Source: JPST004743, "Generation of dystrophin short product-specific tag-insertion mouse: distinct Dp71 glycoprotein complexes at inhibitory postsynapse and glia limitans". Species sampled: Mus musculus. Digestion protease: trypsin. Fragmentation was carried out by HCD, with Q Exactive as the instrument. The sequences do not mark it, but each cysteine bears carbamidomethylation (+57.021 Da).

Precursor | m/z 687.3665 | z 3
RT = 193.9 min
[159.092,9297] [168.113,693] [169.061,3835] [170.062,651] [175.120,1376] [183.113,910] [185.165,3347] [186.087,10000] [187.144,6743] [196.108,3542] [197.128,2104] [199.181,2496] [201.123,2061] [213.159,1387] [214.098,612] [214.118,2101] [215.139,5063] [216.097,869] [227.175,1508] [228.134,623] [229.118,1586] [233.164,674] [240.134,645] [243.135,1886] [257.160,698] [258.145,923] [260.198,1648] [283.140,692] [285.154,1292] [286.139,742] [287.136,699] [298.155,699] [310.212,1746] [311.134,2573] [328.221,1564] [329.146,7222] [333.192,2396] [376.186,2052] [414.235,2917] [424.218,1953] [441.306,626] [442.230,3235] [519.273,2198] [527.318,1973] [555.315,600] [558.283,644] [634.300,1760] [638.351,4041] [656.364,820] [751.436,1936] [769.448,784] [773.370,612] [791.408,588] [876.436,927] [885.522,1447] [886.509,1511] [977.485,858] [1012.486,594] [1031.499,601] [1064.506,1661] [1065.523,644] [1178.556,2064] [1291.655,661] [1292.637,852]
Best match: [Formyl]-KGDILTLLNSTNKDWWK (confidence 0.90)
Error: +1.9 ppm | Intensity explained: 66% | Bond coverage: 13 of 16 | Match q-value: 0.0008 | Protein's organism: Mus musculus | Residues the ladder does not order: K1-G2, N12-K13, W16-K17
Annotated peaks: 159.092 imm. W; 187.144 internal-LT-CO; 196.108 b2-H2O; 197.128 internal-LT-H2O; 199.181 internal-IL-CO; 201.123 internal-DI-CO; 214.118 b2; 215.139 internal-LT; 216.097 internal-TN; 227.175 internal-IL; 228.134 internal-LN; 229.118 internal-DI; 286.139 internal-GDI; 310.212 internal-ILT-H2O; 311.134 b3-H2O; 328.221 internal-ILT; 329.146 b3; 333.192 y2; 414.235 a4; 424.218 b4-H2O; 441.306 internal-ILTL; 442.230 b4; 519.273 y3; 527.318 a5; 555.315 b5; 634.300 y4; 638.351 b6-H2O; 656.364 b6; 751.436 b7-H2O; 769.448 b7; 876.436 y6; 977.485 y7; 1064.506 y8; 1178.556 y9; 1291.655 y10